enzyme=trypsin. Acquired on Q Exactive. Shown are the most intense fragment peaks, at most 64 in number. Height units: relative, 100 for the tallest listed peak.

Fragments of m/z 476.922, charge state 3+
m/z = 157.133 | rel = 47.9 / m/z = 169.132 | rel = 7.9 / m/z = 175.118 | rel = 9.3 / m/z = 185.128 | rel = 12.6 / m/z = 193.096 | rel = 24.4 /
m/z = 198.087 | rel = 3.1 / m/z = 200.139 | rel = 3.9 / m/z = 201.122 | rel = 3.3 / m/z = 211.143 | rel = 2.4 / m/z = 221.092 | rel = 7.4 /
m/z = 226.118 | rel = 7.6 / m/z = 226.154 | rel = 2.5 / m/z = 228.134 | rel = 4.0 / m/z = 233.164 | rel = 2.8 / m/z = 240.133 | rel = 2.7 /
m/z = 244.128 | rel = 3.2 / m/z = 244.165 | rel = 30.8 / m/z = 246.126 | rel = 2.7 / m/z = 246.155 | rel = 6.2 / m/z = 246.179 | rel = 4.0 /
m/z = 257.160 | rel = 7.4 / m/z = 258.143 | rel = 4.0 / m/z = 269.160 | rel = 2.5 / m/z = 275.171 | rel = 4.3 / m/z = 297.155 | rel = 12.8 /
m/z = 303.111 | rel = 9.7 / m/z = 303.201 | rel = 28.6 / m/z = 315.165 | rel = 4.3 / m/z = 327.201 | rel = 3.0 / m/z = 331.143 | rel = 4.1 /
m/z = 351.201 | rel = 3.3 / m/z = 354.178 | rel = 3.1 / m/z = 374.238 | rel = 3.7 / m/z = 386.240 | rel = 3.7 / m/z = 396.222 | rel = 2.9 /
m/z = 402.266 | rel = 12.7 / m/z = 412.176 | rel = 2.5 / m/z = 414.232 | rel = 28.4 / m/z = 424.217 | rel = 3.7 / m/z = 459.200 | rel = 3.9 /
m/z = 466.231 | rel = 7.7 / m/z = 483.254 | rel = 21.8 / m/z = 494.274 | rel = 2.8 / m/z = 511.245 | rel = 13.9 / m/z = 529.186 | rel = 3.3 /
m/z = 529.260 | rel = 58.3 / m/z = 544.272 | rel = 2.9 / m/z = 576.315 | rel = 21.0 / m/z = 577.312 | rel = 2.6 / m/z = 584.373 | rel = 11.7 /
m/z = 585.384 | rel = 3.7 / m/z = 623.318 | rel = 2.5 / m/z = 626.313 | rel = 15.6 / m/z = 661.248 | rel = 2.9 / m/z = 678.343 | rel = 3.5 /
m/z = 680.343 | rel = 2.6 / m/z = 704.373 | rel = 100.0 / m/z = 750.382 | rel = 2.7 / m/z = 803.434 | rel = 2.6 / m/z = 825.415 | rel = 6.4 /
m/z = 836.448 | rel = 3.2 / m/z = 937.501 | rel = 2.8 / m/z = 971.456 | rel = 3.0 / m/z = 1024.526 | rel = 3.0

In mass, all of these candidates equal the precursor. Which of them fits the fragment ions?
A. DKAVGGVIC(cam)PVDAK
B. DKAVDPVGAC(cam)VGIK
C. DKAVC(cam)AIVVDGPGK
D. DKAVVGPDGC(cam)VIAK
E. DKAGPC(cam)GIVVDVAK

Choice B, DKAVDPVGAC(cam)VGIK. Series b and y, matched ions: 3 for A, 8 for B, 3 for C, 4 for D and 2 for E.

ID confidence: very high
Explained peaks: 200.139 (internal KA), 226.118 (b2-H2O), 228.134 (internal VGA), 244.128 (b2), 297.155 (b3-H2O), 315.165 (b3), 331.143 (internal AC(cam)V), 386.240 (a4), 396.222 (b4-H2O), 414.232 (b4), 511.245 (b5-H2O), 529.260 (b5), 576.315 (y5), 626.313 (b6), 704.373 (y7), 803.434 (y8)